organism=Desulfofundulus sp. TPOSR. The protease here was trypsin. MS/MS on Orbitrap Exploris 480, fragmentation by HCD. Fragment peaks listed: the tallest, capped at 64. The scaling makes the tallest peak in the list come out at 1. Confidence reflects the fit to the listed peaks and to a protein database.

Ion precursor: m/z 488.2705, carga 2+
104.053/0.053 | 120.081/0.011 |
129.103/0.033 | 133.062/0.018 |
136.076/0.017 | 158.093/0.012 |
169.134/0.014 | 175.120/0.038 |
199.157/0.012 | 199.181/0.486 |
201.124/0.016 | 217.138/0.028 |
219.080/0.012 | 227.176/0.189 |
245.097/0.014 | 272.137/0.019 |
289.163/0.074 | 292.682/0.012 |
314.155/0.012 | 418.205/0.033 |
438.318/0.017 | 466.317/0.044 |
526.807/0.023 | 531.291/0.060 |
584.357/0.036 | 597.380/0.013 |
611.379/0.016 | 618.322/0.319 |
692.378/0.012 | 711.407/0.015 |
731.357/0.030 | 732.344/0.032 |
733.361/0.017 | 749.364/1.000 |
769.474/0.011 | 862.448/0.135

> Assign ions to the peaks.
175.120: y1+ | 289.163: y2+ | 418.205: y3+ | 531.291: y4+ | 618.322: y5+ | 749.364: y6+ | 862.448: y7+ | 227.176: b2+ | 158.093: y1-NH3+ | 272.137: y2-NH3+ | 731.357: y6-H2O+ | 732.344: y6-NH3+ | 199.181: a2+ | 201.124: internal SL | 219.080: internal MS | 104.053: immonium M

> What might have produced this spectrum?
* IIMSLENR (99%)